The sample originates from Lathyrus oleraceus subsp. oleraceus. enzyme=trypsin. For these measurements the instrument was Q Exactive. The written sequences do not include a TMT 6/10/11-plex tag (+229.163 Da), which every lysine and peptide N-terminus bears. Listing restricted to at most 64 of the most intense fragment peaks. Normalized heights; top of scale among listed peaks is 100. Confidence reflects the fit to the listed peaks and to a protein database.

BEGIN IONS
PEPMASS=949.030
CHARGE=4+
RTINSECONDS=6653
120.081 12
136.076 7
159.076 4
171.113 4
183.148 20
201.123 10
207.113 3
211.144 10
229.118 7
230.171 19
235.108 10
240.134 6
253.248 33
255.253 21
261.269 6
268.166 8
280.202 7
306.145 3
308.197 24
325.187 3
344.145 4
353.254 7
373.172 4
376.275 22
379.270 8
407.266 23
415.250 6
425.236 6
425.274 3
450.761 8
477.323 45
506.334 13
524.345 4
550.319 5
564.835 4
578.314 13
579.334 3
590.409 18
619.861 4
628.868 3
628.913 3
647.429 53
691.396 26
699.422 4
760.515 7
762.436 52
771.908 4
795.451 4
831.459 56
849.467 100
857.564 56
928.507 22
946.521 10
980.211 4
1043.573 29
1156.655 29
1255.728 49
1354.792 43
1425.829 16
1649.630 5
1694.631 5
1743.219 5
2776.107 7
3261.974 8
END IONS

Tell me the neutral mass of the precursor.
Take the m/z, subtract 1.00728, multiply what remains by 4, and you get 3792.091 Da.

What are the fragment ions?
120.081 immonium F, 136.076 immonium Y, 159.076 AS internal, 171.113 VA internal, 183.148 PL-CO internal, 201.123 TV internal, 207.113 AY-CO internal, 211.144 PL internal, 229.118 DI internal, 230.171 whole tag, 235.108 AY internal, 268.166 PIG internal, 306.145 AYA internal, 308.197 PPL internal, 344.145 DID internal, 373.172 GTVD internal, 376.275 y1, 407.266 PPLV internal, 415.250 b2, 477.323 y2, 506.334 PPLVV internal, 550.319 a3, 578.314 b3, 590.409 y3, 647.429 y4, 691.396 b4, 760.515 y5, 762.436 b5, 831.459 b6-H2O, 849.467 b6, 857.564 y6, 928.507 b7-H2O, 946.521 b7, 1043.573 b8, 1156.655 b9, 1255.728 b10, 1354.792 b11, 1425.829 b12

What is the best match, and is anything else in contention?
ANYLASPPLVVAYALAGTVDIDFDTEPIGITK
Estimated confidence: near certain

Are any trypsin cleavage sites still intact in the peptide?
No site was missed.

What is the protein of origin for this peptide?
Aconitate hydratase (KIW84_024425, A0A9D4YK54, Pisum sativum), residues 553 to 584.

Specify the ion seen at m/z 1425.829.
That peak, m/z 1425.829, is b12: the first 12 residues (ANYLASPPLVVA), charge 1+.